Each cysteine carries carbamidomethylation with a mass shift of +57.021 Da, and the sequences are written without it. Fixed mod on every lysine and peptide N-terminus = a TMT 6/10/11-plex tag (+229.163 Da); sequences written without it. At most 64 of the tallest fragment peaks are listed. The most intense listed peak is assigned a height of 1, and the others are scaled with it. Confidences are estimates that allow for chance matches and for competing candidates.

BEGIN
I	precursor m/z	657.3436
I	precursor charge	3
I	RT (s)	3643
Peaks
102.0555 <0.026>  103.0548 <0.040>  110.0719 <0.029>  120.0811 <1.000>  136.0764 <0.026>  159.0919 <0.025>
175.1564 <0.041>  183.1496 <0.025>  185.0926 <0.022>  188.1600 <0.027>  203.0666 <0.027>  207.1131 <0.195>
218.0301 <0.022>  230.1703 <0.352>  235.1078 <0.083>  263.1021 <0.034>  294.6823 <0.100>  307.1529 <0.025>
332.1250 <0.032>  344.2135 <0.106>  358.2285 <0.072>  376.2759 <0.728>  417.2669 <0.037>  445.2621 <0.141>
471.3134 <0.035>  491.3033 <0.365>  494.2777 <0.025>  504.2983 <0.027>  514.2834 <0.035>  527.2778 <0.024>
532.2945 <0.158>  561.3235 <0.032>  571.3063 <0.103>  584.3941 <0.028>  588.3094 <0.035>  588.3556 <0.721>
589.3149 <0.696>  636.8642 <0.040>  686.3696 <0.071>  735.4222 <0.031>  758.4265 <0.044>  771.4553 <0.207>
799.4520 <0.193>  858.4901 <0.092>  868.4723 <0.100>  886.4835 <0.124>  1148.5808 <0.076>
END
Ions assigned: y1 (376.2759), y2 (491.3033), y3 (588.3556), y3^2+ (294.6823), y4 (735.4222), b1 (344.2135), b2 (445.2621), b3 (532.2945), b4 (589.3149), b5 (686.3696), b6 (799.4520), b7 (886.4835), b9 (1148.5808), b3-H2O (514.2834), b4-H2O (571.3063), b7-H2O (868.4723), a2 (417.2669), a3 (504.2983), a4 (561.3235), a6 (771.4553), a7 (858.4901), internal DS (203.0666), internal SF-CO (207.1131), internal SF (235.1078), internal FD (263.1021), imm. F (120.0811), whole tag (230.1703)
Hits:
* NTSGPLSFDSFPDK (prob. 99%)
Elemental formula: C83[13C]8H138N18[15N]2O28
Error: -5.5 ppm
Cleavages seen: 12 of 13
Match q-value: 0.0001
Protein: Alpha-1,4 glucan phosphorylase (pygl, Q5RKM9)
Precursor neutral mass: 1969.009 Da
Order taken from the database: F8-D9

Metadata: Source organism: Danio rerio. Experimental condition: material: liver; time: 21 days exposure. Proteins were cut into peptides with trypsin. The instrument in this experiment was Q Exactive.